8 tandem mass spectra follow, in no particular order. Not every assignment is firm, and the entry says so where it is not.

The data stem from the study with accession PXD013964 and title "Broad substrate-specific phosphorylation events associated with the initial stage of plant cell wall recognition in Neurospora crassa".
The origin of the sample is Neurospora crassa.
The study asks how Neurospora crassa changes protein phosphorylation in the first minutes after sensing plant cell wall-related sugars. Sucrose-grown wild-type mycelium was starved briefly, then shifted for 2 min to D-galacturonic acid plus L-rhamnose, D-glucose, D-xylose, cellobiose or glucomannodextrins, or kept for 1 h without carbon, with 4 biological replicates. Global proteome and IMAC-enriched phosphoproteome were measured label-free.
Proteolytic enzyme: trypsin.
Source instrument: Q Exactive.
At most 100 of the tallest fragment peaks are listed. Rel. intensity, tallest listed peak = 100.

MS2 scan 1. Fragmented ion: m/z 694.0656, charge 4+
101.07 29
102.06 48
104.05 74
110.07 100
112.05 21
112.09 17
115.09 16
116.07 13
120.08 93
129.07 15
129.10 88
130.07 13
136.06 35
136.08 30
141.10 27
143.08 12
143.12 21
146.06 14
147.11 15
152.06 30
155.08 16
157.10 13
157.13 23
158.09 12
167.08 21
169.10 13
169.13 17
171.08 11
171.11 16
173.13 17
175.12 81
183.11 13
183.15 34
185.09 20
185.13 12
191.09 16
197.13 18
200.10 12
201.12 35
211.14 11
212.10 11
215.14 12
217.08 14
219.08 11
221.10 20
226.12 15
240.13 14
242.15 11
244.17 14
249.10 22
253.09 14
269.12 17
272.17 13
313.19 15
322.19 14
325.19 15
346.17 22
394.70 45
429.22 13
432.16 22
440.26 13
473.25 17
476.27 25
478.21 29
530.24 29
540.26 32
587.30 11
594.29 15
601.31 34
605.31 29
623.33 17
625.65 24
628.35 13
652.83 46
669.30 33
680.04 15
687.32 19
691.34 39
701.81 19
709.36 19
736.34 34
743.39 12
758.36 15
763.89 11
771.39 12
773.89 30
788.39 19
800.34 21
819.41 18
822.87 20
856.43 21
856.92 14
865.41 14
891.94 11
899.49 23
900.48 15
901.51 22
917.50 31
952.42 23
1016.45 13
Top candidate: AQS(+79.97)LAGHRPSSTELEISEMEAM(+15.99)FR (confidence 0.60) or AQSLAGHRPS(+79.97)STELEISEMEAM(+15.99)FR (confidence 0.10) or AQSLAGHRPSS(+79.97)TELEISEMEAM(+15.99)FR (confidence 0.10) or AQSLAGHRPSST(+79.97)ELEISEMEAM(+15.99)FR (confidence 0.05)
From protein: Uncharacterized protein (NCU02272, Q7S594)
Ion assignments under the best match: immonium H = 110.07; immonium F = 120.08; y1 = 175.12; immonium M = 104.05; immonium E = 102.06; y6-CH4SO = 736.34; y5 = 669.30; y4 = 540.26; b15-H3PO4(2+) = 773.89; immonium Q = 101.07; y5-CH4SO = 605.31; y8-CH4SO = 952.42; y6 = 800.34; b15(2+) = 822.87; b14-H3PO4(2+) = 709.36; b13(2+) = 701.81; immonium R-NH3 = 112.09; b3-H3PO4 = 269.12; b14(2+) = 758.36; b9-H3PO4 = 900.48; y2 = 322.19; b2 = 200.10; y1-NH3 = 158.09; int. LAG = 242.15

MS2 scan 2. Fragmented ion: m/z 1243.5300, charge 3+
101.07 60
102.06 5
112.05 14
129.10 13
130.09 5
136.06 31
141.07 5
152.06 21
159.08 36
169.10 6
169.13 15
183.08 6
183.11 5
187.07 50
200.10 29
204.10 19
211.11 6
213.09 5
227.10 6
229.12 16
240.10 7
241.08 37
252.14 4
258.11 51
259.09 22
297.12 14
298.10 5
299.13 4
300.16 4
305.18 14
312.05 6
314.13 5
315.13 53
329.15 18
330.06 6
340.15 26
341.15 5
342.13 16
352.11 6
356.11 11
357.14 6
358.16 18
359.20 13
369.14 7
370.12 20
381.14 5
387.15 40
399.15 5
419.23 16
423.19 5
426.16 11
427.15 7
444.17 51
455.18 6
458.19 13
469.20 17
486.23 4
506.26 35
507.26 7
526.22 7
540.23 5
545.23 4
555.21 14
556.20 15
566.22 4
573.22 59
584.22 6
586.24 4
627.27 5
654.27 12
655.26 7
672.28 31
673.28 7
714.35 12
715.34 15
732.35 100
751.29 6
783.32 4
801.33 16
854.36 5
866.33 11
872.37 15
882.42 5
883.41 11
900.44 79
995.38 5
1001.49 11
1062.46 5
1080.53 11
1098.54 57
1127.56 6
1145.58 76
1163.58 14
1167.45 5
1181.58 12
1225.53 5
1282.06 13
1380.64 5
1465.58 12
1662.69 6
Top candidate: DAQEEVEAPVPEDSHNADETAGSAT(+79.97)PTPAPESNGTK (confidence 0.75) or DAQEEVEAPVPEDSHNADETAGS(+79.97)ATPTPAPESNGTK (confidence 0.05)
Ion assignments under the best match: y7 = 732.35; y9 = 900.44; immonium Q = 101.07; b5 = 573.22; y11 = 1098.54; b3 = 315.13; int. QE = 258.11; b4 = 444.17; b2 = 187.07; int. QEE = 387.15; int. EE-H2O = 241.08; a2 = 159.08; y5 = 506.26; b6 = 672.28; int. AQ = 200.10; int. EEV-H2O = 340.15; int. EE = 259.09; int. EEV = 358.16; int. AQE = 329.15; b7 = 801.33; int. EV = 229.12; int. PED = 342.13; y4 = 419.23; b8 = 872.37; b5-H2O = 555.21; y3 = 305.18; b3-H2O = 297.12; y26-H3PO4(2+) = 1282.06; y1-H2O = 129.10; int. AQEE = 458.19; y12-H3PO4 = 1181.58; y7-H2O = 714.35; b6-H2O = 654.27; y9-NH3 = 883.41; b4-H2O = 426.16; y11-H2O = 1080.53; y10 = 1001.49; int. QE-H2O = 240.10; b4-NH3 = 427.15; b6-NH3 = 655.26; int. QEE-H2O = 369.14; int. EV-H2O = 211.11; int. PE = 227.10; int. AP = 169.10; immonium E = 102.06; b3-NH3 = 298.10; int. PES = 314.13; b8-H2O = 854.36; y1-NH3 = 130.09; int. VEA = 300.16; b7-H2O = 783.32; int. PEDSH = 566.22

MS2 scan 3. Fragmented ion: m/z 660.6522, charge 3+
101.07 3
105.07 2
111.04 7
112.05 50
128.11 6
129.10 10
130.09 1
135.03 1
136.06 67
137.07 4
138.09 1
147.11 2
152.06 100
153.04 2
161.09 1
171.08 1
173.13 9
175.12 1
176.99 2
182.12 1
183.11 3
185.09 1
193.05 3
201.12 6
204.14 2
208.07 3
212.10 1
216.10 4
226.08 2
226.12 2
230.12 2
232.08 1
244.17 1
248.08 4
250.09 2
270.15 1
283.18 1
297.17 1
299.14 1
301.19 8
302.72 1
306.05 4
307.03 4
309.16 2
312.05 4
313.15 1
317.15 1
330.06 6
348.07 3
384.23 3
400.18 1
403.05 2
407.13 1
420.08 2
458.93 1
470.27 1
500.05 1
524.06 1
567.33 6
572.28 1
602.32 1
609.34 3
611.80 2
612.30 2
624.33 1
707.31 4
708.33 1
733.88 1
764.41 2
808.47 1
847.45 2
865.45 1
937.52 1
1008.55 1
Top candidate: VTSQTTQQAEAKPQT(+79.97)PGK (confidence 0.90)
Formula: C79H135N24O33P
Precursor mass error: -0.7 ppm
Share of listed intensity explained: 16%
From protein: SWR1-complex protein 3 domain-containing protein (NCU06928, Q7S3C5)
Residues the ladder does not order: V1-T2, S3-K12, P13-T15
Ion assignments: y1-H2O = 129.10; a2 = 173.13; y3 = 301.19; b2 = 201.12; y6 = 707.31; y4-H3PO4 = 384.23; immonium Q = 101.07; y6-H3PO4 = 609.34; b2-H2O = 183.11; y1 = 147.11; y2 = 204.14; y10-H3PO4 = 1008.55; y1-NH3 = 130.09; y8-H3PO4 = 808.47; b3-H2O = 270.15; y3-H2O = 283.18; y9-H3PO4 = 937.52; y14-H3PO4(2+) = 733.88

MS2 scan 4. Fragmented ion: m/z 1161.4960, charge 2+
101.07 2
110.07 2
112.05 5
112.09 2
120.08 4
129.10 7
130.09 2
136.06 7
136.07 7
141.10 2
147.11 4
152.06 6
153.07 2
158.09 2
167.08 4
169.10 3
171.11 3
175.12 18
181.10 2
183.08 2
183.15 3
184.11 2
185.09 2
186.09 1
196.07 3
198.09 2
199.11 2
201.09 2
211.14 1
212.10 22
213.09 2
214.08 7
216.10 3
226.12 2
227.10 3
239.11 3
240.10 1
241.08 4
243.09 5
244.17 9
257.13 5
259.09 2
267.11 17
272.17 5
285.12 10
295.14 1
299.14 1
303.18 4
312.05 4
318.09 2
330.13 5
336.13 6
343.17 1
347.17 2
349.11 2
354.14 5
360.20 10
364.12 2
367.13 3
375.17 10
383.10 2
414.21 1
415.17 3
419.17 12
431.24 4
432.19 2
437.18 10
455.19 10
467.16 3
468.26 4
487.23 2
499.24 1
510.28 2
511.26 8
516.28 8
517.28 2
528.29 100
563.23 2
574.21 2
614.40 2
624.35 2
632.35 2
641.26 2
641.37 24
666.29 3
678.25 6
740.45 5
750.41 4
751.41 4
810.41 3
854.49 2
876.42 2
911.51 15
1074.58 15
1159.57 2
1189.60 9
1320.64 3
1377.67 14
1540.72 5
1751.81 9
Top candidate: SS(+79.97)GASTPNYGMDYGNVLPAGQR (confidence 0.50) or S(+79.97)SGASTPNYGMDYGNVLPAGQR (confidence 0.35) or SSGAST(+79.97)PNYGMDYGNVLPAGQR (confidence 0.05)
From protein: 1,3-beta-glucan synthase (do, Q7S0A7)
Ion assignments under the best match: y5 = 528.29; y6 = 641.37; int. PN = 212.10; y1 = 175.12; y9 = 911.51; y10 = 1074.58; y13 = 1377.67; b4-H3PO4 = 285.12; int. PNY = 375.17; y3 = 360.20; y11 = 1189.60; y16 = 1751.81; y5-NH3 = 511.26; immonium Y = 136.07; b3-H3PO4 = 214.08; y14 = 1540.72; y7 = 740.45; int. AGQ = 257.13; y4 = 431.24; y2 = 303.18; y12 = 1320.64; int. GAS = 216.10; int. YGMD = 467.16; int. TP-CO = 171.11; int. LP-CO = 183.15; int. PA = 169.10; int. PAG = 226.12; immonium Q = 101.07; y8 = 854.49; int. TP = 199.11; y16(2+) = 876.42; int. GAS-H2O = 198.09; y1-NH3 = 158.09; int. PA-CO = 141.10; int. TP-H2O = 181.10; int. PN-CO = 184.11; int. PNYGM = 563.23; immonium R-NH3 = 112.09; y6-NH3 = 624.35; b4 = 383.10; int. PNYG = 432.19; int. GQ = 186.09; y3-NH3 = 343.17; y4-NH3 = 414.21; int. LP = 211.14

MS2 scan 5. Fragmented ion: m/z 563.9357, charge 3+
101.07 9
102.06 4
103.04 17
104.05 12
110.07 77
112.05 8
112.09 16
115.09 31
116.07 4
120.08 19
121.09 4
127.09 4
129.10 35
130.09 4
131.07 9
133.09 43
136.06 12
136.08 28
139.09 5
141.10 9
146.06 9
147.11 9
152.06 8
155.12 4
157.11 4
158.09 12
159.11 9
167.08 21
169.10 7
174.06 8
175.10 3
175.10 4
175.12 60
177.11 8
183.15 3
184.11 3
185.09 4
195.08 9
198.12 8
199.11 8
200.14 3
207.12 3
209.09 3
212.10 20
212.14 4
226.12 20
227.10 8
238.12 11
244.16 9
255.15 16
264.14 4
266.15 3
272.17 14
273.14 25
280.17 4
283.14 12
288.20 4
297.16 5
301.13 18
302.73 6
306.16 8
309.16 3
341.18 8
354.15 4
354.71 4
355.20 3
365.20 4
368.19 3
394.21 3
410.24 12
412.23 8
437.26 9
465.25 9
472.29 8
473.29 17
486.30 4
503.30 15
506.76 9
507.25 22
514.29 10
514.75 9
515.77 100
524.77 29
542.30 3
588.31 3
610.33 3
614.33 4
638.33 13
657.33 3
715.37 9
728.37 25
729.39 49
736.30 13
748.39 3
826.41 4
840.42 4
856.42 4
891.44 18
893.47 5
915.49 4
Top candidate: SVRS(+79.97)PEPQPELSQR (confidence 0.70) or S(+79.97)VRSPEPQPELSQR (confidence 0.30)
From protein: Clockswitch protein CSW-1 (crf10-1, Q7S159)
Ion assignments under the best match: y1 = 175.12; y6 = 729.39; b5-H3PO4(2+) = 255.15; immonium R-NH3 = 112.09; y4 = 503.30; b6 = 736.30; b6-H3PO4 = 638.33; y1-NH3 = 158.09; immonium Q = 101.07; a2 = 159.11; b4-H3PO4 = 412.23; b2-H2O = 169.10; y6(2+) = 365.20; y5-H2O = 614.33; immonium E = 102.06; y7-NH3 = 840.42; y1-H2O = 157.11; b7-H3PO4(2+) = 368.19

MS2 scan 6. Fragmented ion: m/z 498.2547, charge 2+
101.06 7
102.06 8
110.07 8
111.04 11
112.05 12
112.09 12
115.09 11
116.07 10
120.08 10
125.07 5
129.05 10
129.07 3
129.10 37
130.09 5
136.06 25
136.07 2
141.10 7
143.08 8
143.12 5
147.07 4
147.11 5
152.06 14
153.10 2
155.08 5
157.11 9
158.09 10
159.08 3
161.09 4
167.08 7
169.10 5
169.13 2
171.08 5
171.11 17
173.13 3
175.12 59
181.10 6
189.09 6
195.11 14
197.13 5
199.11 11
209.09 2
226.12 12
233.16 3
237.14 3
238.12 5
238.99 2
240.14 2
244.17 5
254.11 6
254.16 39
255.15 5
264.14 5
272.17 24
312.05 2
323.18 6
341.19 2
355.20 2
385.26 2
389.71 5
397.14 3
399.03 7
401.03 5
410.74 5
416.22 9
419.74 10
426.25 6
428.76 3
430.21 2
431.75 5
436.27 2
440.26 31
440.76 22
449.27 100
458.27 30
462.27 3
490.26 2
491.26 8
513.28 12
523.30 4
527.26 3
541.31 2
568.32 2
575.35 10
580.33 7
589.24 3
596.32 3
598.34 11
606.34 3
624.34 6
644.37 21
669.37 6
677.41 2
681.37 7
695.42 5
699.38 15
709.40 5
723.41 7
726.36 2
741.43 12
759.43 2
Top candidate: RPS(+79.97)LSTVR (confidence 0.98)
Formula: C38H71N14O15P
Precursor mass error: -1.3 ppm
Share of listed intensity explained: 33%
From protein: NADPH oxidase regulator NoxR (nor-1, Q7SBV8)
Residues the ladder does not order: R1-P2, S5-V7
Ion assignments: parent-H3PO4(2+) = 449.27; y1 = 175.12; b2 = 254.16; y6-H3PO4 = 644.37; immonium R-NH3 = 112.09; y7-H3PO4 = 741.43; y5 = 575.35; y1-NH3 = 158.09; y1-H2O = 157.11; b7-H3PO4 = 723.41; b6-H3PO4 = 624.34; b3-H3PO4 = 323.18; b5-H3PO4 = 523.30; y4 = 462.27; b2-NH3 = 237.14; b4-H3PO4 = 436.27

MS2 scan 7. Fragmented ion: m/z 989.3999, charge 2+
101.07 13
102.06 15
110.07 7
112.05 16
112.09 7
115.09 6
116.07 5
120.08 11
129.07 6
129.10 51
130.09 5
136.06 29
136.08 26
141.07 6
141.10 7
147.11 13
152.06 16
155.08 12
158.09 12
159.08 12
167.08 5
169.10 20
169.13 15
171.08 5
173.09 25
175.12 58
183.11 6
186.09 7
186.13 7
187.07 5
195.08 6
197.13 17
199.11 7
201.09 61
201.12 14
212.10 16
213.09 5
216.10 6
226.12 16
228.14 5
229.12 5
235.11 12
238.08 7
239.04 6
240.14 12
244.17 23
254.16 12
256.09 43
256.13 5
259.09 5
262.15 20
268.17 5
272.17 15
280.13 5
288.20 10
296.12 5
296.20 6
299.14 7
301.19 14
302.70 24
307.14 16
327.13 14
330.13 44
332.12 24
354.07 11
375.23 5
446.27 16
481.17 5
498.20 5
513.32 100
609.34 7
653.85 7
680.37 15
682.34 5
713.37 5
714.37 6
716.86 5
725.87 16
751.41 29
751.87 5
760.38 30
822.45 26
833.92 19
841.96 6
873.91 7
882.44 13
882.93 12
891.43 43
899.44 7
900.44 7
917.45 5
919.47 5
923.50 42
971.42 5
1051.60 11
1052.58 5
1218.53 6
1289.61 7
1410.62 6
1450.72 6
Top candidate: DFS(+79.97)SGS(+79.97)GEKTAAAYAISR (confidence 0.85) or DFS(+79.97)S(+79.97)GSGEKTAAAYAISR (confidence 0.10)
Formula: C77H122N22O35P2
Precursor mass error: -3.3 ppm
Share of listed intensity explained: 27%
From protein: SH3 domain-containing protein (NCU06628, Q7S8B8)
Residues the ladder does not order: D1-E8
Ion assignments under the best match: y1 = 175.12; y9 = 923.50; y7 = 751.41; immonium Y = 136.08; y8 = 822.45; b3-H3PO4 = 332.12; y2 = 262.15; y4 = 446.27; y15-H3PO4(2+) = 725.87; immonium E = 102.06; y6 = 680.37; int. KTA = 301.19; y1-NH3 = 158.09; a2 = 235.11; int. S(+79.97)GE = 354.07; immonium F = 120.08; y10 = 1051.60; y5 = 609.34; immonium R-NH3 = 112.09; y13-H3PO4(2+) = 653.85; y15-H3PO4 = 1450.72; y3 = 375.23

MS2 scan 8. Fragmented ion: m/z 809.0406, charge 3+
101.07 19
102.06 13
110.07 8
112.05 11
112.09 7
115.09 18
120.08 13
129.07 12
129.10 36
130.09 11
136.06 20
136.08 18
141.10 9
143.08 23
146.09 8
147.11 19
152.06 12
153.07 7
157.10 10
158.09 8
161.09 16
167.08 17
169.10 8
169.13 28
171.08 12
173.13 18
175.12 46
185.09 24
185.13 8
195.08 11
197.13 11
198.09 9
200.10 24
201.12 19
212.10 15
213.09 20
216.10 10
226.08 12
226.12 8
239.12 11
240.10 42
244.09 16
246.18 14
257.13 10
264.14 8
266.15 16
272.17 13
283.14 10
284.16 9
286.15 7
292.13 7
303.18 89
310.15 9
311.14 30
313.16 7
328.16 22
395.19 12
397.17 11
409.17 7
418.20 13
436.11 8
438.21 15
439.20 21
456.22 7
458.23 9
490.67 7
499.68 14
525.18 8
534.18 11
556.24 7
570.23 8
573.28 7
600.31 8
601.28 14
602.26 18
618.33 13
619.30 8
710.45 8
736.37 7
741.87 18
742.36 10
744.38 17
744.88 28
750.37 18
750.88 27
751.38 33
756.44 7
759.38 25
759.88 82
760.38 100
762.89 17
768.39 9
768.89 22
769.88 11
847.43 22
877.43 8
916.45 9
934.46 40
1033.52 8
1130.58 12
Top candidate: QQAQYPSPDIS(+79.97)PVSTQSIDQR (confidence 0.95)
Formula: C99H158N29O40P
Precursor mass error: +1.7 ppm
Share of listed intensity explained: 34%
From protein: Uncharacterized protein (NCU04732, Q7S6H3)
Residues the ladder does not order: Y5-S11, T15-Q16
Ion assignments: y2 = 303.18; y1 = 175.12; b2-NH3 = 240.10; y8 = 934.46; b3-NH3 = 311.14; y7 = 847.43; b3 = 328.16; b4-NH3 = 439.20; a1 = 101.07; b5-NH3 = 602.26; immonium Y = 136.08; y14-H3PO4(2+) = 762.89; y4(2+) = 266.15; b4-H2O = 438.21; b5-H2O = 601.28; y5 = 618.33; y3 = 418.20; y10 = 1130.58; int. PSPD = 397.17; b2-H2O = 239.12; b2 = 257.13; y8-H2O = 916.45; b3-H2O = 310.15; int. PVS = 284.16; y9 = 1033.52; y5-H2O = 600.31; y1-NH3 = 158.09; b4 = 456.22; immonium R-NH3 = 112.09; y2-NH3 = 286.15